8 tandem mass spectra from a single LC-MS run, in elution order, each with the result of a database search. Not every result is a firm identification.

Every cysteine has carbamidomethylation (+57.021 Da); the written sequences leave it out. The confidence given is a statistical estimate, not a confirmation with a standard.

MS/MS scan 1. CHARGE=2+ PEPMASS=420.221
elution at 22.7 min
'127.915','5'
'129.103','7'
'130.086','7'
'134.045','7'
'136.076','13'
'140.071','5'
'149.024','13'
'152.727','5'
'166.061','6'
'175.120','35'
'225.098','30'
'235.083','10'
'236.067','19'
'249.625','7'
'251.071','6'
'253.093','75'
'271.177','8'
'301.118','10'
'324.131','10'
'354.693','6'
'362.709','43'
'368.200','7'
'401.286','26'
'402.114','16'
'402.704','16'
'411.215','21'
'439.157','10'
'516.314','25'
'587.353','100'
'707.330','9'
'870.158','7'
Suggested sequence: DHADLIR [99%]
Ions assigned:
'127.915','5' [?]
'129.103','7' [?]
'130.086','7' [?]
'134.045','7' [?]
'136.076','13' [?]
'140.071','5' [?]
'149.024','13' [?]
'152.727','5' [?]
'166.061','6' [?]
'175.120','35' [y1]
'225.098','30' [a2]
'235.083','10' [b2-18]
'236.067','19' [?]
'249.625','7' [?]
'251.071','6' [?]
'253.093','75' [b2]
'271.177','8' [y2-17]
'301.118','10' [?]
'324.131','10' [b3]
'354.693','6' [?]
'362.709','43' [y6(2+)]
'368.200','7' [?]
'401.286','26' [y3]
'402.114','16' [?]
'402.704','16' [?]
'411.215','21' [precursor-18(2+)]
'439.157','10' [b4]
'516.314','25' [y4]
'587.353','100' [y5]
'707.330','9' [?]
'870.158','7' [?]

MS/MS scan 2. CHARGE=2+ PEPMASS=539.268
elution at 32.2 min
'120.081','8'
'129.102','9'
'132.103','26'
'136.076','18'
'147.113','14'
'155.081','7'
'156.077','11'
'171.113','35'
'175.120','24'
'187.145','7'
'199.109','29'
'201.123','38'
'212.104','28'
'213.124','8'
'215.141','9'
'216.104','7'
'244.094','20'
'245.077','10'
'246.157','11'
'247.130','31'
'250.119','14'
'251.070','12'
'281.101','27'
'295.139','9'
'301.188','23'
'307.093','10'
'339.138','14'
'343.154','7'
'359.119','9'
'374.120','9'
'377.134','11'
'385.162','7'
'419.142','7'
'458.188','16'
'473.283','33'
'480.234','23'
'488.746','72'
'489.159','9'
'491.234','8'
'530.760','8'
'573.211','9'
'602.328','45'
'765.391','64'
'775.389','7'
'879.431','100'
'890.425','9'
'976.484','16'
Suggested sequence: TPNYENIAR [99%]
Ions assigned:
'120.081','8' [?]
'129.102','9' [?]
'132.103','26' [?]
'136.076','18' [immonium Y]
'147.113','14' [?]
'155.081','7' [?]
'156.077','11' [?]
'171.113','35' [a2]
'175.120','24' [y1]
'187.145','7' [?]
'199.109','29' [b2]
'201.123','38' [?]
'212.104','28' [PN internal]
'213.124','8' [?]
'215.141','9' [?]
'216.104','7' [?]
'244.094','20' [EN internal]
'245.077','10' [?]
'246.157','11' [y2]
'247.130','31' [?]
'250.119','14' [?]
'251.070','12' [?]
'281.101','27' [?]
'295.139','9' [b3-18]
'301.188','23' [?]
'307.093','10' [?]
'339.138','14' [?]
'343.154','7' [?]
'359.119','9' [?]
'374.120','9' [?]
'377.134','11' [?]
'385.162','7' [?]
'419.142','7' [?]
'458.188','16' [?]
'473.283','33' [y4]
'480.234','23' [y8-17(2+)]
'488.746','72' [y8(2+)]
'489.159','9' [?]
'491.234','8' [?]
'530.760','8' [precursor-17(2+)]
'573.211','9' [?]
'602.328','45' [y5]
'765.391','64' [y6]
'775.389','7' [?]
'879.431','100' [y7]
'890.425','9' [?]
'976.484','16' [y8]

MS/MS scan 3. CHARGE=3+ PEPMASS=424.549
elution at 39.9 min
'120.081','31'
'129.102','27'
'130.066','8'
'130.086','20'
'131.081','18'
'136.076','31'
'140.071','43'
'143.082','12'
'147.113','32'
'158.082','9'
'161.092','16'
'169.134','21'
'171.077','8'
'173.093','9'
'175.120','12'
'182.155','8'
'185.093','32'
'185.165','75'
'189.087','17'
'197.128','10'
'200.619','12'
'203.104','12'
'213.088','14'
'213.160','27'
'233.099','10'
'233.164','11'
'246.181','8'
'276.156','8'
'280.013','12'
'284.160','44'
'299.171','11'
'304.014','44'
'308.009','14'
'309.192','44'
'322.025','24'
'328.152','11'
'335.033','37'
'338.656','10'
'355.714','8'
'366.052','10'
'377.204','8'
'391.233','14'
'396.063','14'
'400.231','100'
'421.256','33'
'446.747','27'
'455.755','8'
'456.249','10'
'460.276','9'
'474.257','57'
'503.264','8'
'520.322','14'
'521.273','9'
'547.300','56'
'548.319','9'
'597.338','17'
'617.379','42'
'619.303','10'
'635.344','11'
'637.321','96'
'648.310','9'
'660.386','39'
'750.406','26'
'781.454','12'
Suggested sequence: ETMEALHDVVK [90%]
Ions assigned:
'120.081','31' [?]
'129.102','27' [y1-18]
'130.066','8' [?]
'130.086','20' [y1-17]
'131.081','18' [?]
'136.076','31' [?]
'140.071','43' [?]
'143.082','12' [?]
'147.113','32' [y1]
'158.082','9' [?]
'161.092','16' [?]
'169.134','21' [?]
'171.077','8' [?]
'173.093','9' [?]
'175.120','12' [?]
'182.155','8' [?]
'185.093','32' [?]
'185.165','75' [?]
'189.087','17' [?]
'197.128','10' [?]
'200.619','12' [?]
'203.104','12' [a2]
'213.088','14' [b2-18]
'213.160','27' [?]
'233.099','10' [?]
'233.164','11' [?]
'246.181','8' [y2]
'276.156','8' [?]
'280.013','12' [?]
'284.160','44' [?]
'299.171','11' [y5(2+)]
'304.014','44' [?]
'308.009','14' [?]
'309.192','44' [?]
'322.025','24' [?]
'328.152','11' [?]
'335.033','37' [?]
'338.656','10' [?]
'355.714','8' [y6(2+)]
'366.052','10' [?]
'377.204','8' [?]
'391.233','14' [y7(2+)]
'396.063','14' [?]
'400.231','100' [?]
'421.256','33' [?]
'446.747','27' [y8-18(2+)]
'455.755','8' [y8(2+)]
'456.249','10' [?]
'460.276','9' [y4]
'474.257','57' [?]
'503.264','8' [?]
'520.322','14' [?]
'521.273','9' [y9(2+)]
'547.300','56' [?]
'548.319','9' [?]
'597.338','17' [y5]
'617.379','42' [?]
'619.303','10' [?]
'635.344','11' [?]
'637.321','96' [?]
'648.310','9' [?]
'660.386','39' [?]
'750.406','26' [?]
'781.454','12' [y7]
Likely co-fragmented peptide: VLYPTEK (2+, m/z 425.24): 213.160 b2 | 276.156 y2 | 377.204 y3 | 474.257 y4 | 637.321 y5 | 750.406 y6

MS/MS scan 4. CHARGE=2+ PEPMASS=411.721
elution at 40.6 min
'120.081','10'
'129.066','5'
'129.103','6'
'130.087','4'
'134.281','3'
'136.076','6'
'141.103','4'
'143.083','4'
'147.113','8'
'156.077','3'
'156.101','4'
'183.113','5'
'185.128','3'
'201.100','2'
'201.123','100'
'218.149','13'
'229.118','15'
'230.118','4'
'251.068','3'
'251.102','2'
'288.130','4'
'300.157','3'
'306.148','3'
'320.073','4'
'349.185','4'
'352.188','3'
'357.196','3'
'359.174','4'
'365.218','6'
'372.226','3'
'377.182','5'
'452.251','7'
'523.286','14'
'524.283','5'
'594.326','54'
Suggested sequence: DLAASFAK [99%]
Ions assigned:
'120.081','10' [immonium F]
'129.066','5' [?]
'129.103','6' [y1-18]
'130.087','4' [y1-17]
'134.281','3' [?]
'136.076','6' [?]
'141.103','4' [?]
'143.083','4' [AA internal]
'147.113','8' [y1]
'156.077','3' [?]
'156.101','4' [?]
'183.113','5' [?]
'185.128','3' [LA internal]
'201.100','2' [?]
'201.123','100' [a2]
'218.149','13' [y2]
'229.118','15' [b2]
'230.118','4' [?]
'251.068','3' [?]
'251.102','2' [?]
'288.130','4' [?]
'300.157','3' [b3]
'306.148','3' [ASF internal]
'320.073','4' [?]
'349.185','4' [?]
'352.188','3' [?]
'357.196','3' [?]
'359.174','4' [?]
'365.218','6' [y3]
'372.226','3' [?]
'377.182','5' [AASF internal]
'452.251','7' [y4]
'523.286','14' [y5]
'524.283','5' [?]
'594.326','54' [y6]

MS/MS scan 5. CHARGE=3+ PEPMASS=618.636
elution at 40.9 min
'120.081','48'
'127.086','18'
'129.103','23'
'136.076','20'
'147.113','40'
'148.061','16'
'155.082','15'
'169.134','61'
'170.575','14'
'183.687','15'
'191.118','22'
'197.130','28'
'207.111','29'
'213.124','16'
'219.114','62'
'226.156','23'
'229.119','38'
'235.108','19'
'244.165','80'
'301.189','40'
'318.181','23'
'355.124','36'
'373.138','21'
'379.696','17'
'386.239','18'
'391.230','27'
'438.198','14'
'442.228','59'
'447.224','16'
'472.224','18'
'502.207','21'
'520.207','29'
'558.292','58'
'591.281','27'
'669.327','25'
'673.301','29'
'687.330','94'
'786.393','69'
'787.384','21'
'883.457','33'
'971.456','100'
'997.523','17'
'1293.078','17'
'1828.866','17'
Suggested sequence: SFVSHDLAGGPVEGDAAPK [99%]
Ions assigned:
'120.081','48' [immonium F]
'127.086','18' [GP-28 internal]
'129.103','23' [y1-18]
'136.076','20' [?]
'147.113','40' [y1]
'148.061','16' [?]
'155.082','15' [GP internal]
'169.134','61' [PV-28 internal]
'170.575','14' [?]
'183.687','15' [?]
'191.118','22' [?]
'197.130','28' [PV internal]
'207.111','29' [a2]
'213.124','16' [?]
'219.114','62' [?]
'226.156','23' [y2-18]
'229.119','38' [DL internal]
'235.108','19' [b2]
'244.165','80' [y2]
'301.189','40' [?]
'318.181','23' [?]
'355.124','36' [?]
'373.138','21' [EGDA internal]
'379.696','17' [?]
'386.239','18' [y4]
'391.230','27' [?]
'438.198','14' [?]
'442.228','59' [y9(2+)]
'447.224','16' [?]
'472.224','18' [?]
'502.207','21' [?]
'520.207','29' [?]
'558.292','58' [y6]
'591.281','27' [?]
'669.327','25' [y7-18]
'673.301','29' [b6]
'687.330','94' [y7]
'786.393','69' [b7]
'787.384','21' [?]
'883.457','33' [y9]
'971.456','100' [b10]
'997.523','17' [?]
'1293.078','17' [?]
'1828.866','17' [?]

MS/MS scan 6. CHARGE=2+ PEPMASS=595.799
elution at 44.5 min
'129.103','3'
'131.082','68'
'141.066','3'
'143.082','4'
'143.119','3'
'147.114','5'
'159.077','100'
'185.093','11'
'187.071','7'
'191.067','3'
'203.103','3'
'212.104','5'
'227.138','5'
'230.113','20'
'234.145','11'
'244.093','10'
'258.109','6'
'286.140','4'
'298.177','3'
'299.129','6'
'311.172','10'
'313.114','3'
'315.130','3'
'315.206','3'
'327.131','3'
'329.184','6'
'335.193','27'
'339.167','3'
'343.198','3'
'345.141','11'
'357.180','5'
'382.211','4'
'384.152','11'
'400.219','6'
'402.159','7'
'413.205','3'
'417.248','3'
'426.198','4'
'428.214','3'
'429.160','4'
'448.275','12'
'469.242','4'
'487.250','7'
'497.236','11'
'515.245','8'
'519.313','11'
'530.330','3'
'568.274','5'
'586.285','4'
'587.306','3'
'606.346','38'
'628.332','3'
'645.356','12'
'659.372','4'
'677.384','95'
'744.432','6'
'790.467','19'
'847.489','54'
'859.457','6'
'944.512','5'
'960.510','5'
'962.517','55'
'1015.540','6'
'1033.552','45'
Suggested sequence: ETTDVDIELR [90%]
Ions assigned:
'129.103','3' [?]
'131.082','68' [?]
'141.066','3' [?]
'143.082','4' [?]
'143.119','3' [?]
'147.114','5' [?]
'159.077','100' [?]
'185.093','11' [?]
'187.071','7' [?]
'191.067','3' [?]
'203.103','3' [a2]
'212.104','5' [?]
'227.138','5' [?]
'230.113','20' [?]
'234.145','11' [?]
'244.093','10' [?]
'258.109','6' [?]
'286.140','4' [?]
'298.177','3' [?]
'299.129','6' [?]
'311.172','10' [?]
'313.114','3' [?]
'315.130','3' [?]
'315.206','3' [?]
'327.131','3' [?]
'329.184','6' [?]
'335.193','27' [?]
'339.167','3' [?]
'343.198','3' [?]
'345.141','11' [?]
'357.180','5' [?]
'382.211','4' [?]
'384.152','11' [?]
'400.219','6' [y3-17]
'402.159','7' [?]
'413.205','3' [?]
'417.248','3' [y3]
'426.198','4' [?]
'428.214','3' [?]
'429.160','4' [b4-18]
'448.275','12' [?]
'469.242','4' [?]
'487.250','7' [?]
'497.236','11' [?]
'515.245','8' [?]
'519.313','11' [?]
'530.330','3' [y4]
'568.274','5' [?]
'586.285','4' [?]
'587.306','3' [?]
'606.346','38' [?]
'628.332','3' [y5-17]
'645.356','12' [y5]
'659.372','4' [?]
'677.384','95' [?]
'744.432','6' [y6]
'790.467','19' [?]
'847.489','54' [?]
'859.457','6' [y7]
'944.512','5' [?]
'960.510','5' [y8]
'962.517','55' [?]
'1015.540','6' [?]
'1033.552','45' [?]
Likely co-fragmented peptide: SAADGLASAITSK (2+, m/z 596.31): 147.114 y1 | 159.077 b2 | 230.113 b3 | 234.145 y2 | 335.193 y3 | 345.141 b4 | 515.245 b6 | 519.313 y5 | 586.285 b7 | 606.346 y6 | 677.384 y7 | 790.467 y8 | 847.489 y9 | 962.517 y10 | 1033.552 y11

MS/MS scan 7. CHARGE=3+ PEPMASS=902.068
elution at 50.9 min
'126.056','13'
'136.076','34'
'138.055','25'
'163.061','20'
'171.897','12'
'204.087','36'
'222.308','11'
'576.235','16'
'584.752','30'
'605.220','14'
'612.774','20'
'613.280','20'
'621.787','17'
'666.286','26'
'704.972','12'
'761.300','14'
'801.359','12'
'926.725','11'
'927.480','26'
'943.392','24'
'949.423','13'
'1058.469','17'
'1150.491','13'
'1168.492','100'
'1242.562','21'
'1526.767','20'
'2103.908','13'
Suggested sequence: MQIYHGNVDTTLYPQNYEETCK [60%]
Ions assigned:
'126.056','13' [?]
'136.076','34' [immonium Y]
'138.055','25' [?]
'163.061','20' [?]
'171.897','12' [?]
'204.087','36' [?]
'222.308','11' [?]
'576.235','16' [y9-17(2+)]
'584.752','30' [y9(2+)]
'605.220','14' [?]
'612.774','20' [?]
'613.280','20' [?]
'621.787','17' [b11-18(2+)]
'666.286','26' [y5]
'704.972','12' [?]
'761.300','14' [?]
'801.359','12' [?]
'926.725','11' [?]
'927.480','26' [?]
'943.392','24' [y7]
'949.423','13' [?]
'1058.469','17' [b9]
'1150.491','13' [y9-18]
'1168.492','100' [y9]
'1242.562','21' [b11-18]
'1526.767','20' [?]
'2103.908','13' [?]

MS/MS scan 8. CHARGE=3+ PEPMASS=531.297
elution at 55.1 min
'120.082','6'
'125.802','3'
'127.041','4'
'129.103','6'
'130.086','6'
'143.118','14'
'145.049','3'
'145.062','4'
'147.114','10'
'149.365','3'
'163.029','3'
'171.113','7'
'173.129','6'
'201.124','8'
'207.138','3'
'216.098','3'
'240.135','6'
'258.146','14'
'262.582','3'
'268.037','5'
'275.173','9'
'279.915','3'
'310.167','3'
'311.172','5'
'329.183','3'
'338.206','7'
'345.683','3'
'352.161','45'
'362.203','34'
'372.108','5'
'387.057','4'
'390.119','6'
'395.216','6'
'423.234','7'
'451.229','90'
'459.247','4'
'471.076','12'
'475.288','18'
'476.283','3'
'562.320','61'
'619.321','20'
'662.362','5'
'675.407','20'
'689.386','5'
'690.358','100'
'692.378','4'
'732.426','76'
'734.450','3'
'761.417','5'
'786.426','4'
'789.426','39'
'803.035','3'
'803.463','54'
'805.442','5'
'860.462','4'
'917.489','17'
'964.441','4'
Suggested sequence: DVHVPAAVAGLSISQK [99%]
Ions assigned:
'120.082','6' [?]
'125.802','3' [?]
'127.041','4' [?]
'129.103','6' [y1-18]
'130.086','6' [y1-17]
'143.118','14' [AV-28 internal]
'145.049','3' [?]
'145.062','4' [?]
'147.114','10' [y1]
'149.365','3' [?]
'163.029','3' [?]
'171.113','7' [AV internal]
'173.129','6' [LS-28 internal]
'201.124','8' [LS internal]
'207.138','3' [?]
'216.098','3' [SQ internal]
'240.135','6' [PAA internal]
'258.146','14' [y2-17]
'262.582','3' [?]
'268.037','5' [?]
'275.173','9' [y2]
'279.915','3' [?]
'310.167','3' [b6(2+)]
'311.172','5' [ISQ-18 internal]
'329.183','3' [ISQ internal]
'338.206','7' [y6(2+)]
'345.683','3' [b7(2+)]
'352.161','45' [b3]
'362.203','34' [y3]
'372.108','5' [?]
'387.057','4' [?]
'390.119','6' [?]
'395.216','6' [b8(2+)]
'423.234','7' [a4]
'451.229','90' [b4]
'459.247','4' [b10(2+)]
'471.076','12' [?]
'475.288','18' [y4]
'476.283','3' [?]
'562.320','61' [y5]
'619.321','20' [b6]
'662.362','5' [a7]
'675.407','20' [y6]
'689.386','5' [?]
'690.358','100' [b7]
'692.378','4' [?]
'732.426','76' [y7]
'734.450','3' [?]
'761.417','5' [?]
'786.426','4' [?]
'789.426','39' [b8]
'803.035','3' [?]
'803.463','54' [y8]
'805.442','5' [?]
'860.462','4' [b9]
'917.489','17' [b10]
'964.441','4' [?]

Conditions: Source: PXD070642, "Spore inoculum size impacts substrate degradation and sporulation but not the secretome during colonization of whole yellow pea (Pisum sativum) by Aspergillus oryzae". The study's record names Lathyrus oleraceus and Aspergillus oryzae RIB40. The study asks how spore inoculum size affects solid-state fermentation of whole yellow pea by Aspergillus oryzae, grown for 7 days. Aqueous extracts of colonized peas from different inoculum sizes were compared by secretome proteomics, alongside enzyme assays, colonization, biomass loss and sporulation. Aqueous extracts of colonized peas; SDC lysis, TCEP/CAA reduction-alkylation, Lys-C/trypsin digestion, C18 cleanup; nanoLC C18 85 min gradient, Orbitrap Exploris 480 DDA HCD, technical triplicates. Sample conditions: material: aqueous extract of colonized pea; time: 7 days; medium: whole yellow pea (solid-state fermentation). The enzyme used for digestion was trypsin. The peptides were measured on Orbitrap Exploris 480.